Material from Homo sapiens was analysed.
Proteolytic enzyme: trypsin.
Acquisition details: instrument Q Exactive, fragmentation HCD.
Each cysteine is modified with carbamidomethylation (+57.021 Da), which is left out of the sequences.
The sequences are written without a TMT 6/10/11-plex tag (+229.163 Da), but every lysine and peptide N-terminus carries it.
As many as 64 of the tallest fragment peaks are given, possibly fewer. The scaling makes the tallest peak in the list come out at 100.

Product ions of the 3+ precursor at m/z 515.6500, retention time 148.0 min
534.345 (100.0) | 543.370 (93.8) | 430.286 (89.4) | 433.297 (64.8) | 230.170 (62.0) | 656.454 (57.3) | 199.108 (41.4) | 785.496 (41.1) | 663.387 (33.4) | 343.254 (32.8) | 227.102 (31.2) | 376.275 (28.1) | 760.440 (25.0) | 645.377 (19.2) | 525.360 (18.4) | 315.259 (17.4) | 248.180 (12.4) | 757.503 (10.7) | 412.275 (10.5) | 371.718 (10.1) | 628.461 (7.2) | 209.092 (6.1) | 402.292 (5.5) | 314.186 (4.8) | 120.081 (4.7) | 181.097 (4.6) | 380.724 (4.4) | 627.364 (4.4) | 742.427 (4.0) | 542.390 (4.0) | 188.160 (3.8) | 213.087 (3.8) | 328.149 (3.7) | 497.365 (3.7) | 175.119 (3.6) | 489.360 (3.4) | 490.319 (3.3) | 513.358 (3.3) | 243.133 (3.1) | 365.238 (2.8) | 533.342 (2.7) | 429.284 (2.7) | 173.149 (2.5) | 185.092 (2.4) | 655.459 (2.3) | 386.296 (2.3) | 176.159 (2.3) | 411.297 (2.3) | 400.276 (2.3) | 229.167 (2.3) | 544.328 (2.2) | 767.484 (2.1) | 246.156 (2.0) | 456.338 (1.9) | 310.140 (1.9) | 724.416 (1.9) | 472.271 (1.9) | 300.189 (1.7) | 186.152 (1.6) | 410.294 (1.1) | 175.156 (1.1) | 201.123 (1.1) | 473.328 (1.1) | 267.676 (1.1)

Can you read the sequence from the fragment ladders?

Neutral precursor mass: 1543.928 Da, from m/z 515.6500 at charge 3+.

y series from the C-terminal end, starting value H2O + H+ (19.018):
y1 376.275: +357.257 = K(+229.16)
y2 433.297: +57.022 = G
y3 534.345: +101.048 = T
y4 663.387: +129.042 = E
y5 760.440: +97.053 = P
MH+ exceeds the last y ion by 784.50, corresponding to a gap, not read here

b ladder, read from the N-terminal end, beginning with a proton (1.007):
b1 343.254: +342.247 = L/I with the terminal +229.16
b2 430.286: +87.032 = S
b3 543.370: +113.084 = L/I
b4 656.454: +113.084 = L/I
b5 785.496: +129.042 = E

ISILEPETGK, calculated mass 1543.923 Da, is the peptide that was matched. Note that the steps do not separate L from I.

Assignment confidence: 99%
Fragment matches: y1 = 376.275 | y2 = 433.297 | y3 = 534.345 | y3^2 = 267.676 | y4 = 663.387 | y5 = 760.440 | y5^2 = 380.724 | b1 = 343.254 | b2 = 430.286 | b3 = 543.370 | b4 = 656.454 | b5 = 785.496 | y4-18 = 645.377 | y5-18 = 742.427 | y5-18^2 = 371.718 | b2-18 = 412.275 | b3-18 = 525.360 | b5-18 = 767.484 | a1 = 315.259 | a2 = 402.292 | a4 = 628.461 | a5 = 757.503 | EP-28 internal = 199.108 | SI internal = 201.123 | EP-18 internal = 209.092 | EP internal = 227.102 | LE internal = 243.133 | PET-18 internal = 310.140 | PET internal = 328.149 | whole tag = 230.170